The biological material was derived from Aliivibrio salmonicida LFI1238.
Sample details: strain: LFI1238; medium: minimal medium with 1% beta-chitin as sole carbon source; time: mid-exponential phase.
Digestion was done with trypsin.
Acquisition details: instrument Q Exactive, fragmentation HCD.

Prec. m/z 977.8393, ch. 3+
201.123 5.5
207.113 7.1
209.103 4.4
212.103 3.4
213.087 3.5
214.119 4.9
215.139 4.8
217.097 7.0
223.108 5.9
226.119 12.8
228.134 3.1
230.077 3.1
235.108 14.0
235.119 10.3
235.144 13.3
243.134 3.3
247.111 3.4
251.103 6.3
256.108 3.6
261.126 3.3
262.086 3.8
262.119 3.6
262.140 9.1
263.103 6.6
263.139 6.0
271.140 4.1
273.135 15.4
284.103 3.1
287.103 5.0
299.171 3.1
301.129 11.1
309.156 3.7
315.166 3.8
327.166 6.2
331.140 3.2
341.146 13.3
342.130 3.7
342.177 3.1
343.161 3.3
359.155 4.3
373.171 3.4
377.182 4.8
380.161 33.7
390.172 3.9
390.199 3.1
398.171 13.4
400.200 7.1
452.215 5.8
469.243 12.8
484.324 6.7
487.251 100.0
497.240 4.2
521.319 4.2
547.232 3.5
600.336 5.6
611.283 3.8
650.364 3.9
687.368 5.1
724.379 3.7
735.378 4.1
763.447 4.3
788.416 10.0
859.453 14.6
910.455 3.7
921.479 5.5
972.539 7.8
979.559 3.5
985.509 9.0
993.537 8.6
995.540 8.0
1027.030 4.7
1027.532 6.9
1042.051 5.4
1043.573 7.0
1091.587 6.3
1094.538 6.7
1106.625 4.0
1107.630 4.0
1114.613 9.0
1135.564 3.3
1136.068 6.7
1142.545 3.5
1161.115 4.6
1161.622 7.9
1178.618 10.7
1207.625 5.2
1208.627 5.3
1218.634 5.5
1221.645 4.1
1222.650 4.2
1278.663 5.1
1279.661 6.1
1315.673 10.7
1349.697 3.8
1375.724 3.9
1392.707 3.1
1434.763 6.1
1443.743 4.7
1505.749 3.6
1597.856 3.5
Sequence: FSYVNPTQIHFGQGQIAAIATSIPQDK
Assignment confidence: 0.99
Modifications: none; Calculated mass: 2930.4927 Da; Bond coverage: 15 of 26; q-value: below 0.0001; Protein: Iron-containing alcohol dehydrogenase (VSAL_I1094, B6EJ51); Protein's organism: Aliivibrio salmonicida; Observed mass: 2930.496 Da
Matched peaks: y2 = 262.140, y3 = 390.199, y4 = 487.251, y5 = 600.336, y6 = 687.368, y7 = 788.416, y8 = 859.453, y9 = 972.539, y10 = 1043.573, y11 = 1114.613, y16 = 1597.856, y22 2+ = 1161.115, b2 = 235.108, b3 = 398.171, b4 = 497.240, b5 = 611.283, y3-NH3 = 373.171, y4-H2O = 469.243, b2-H2O = 217.097, b3-H2O = 380.161, a2 = 207.113, int(GQI) = 299.171, int(PTQ-H2O) = 309.156, int(PTQ) = 327.166, int(PQD) = 341.146, int(YVN) = 377.182, int(PTQIHF) = 724.379, y22 2+ M+1 = 1161.622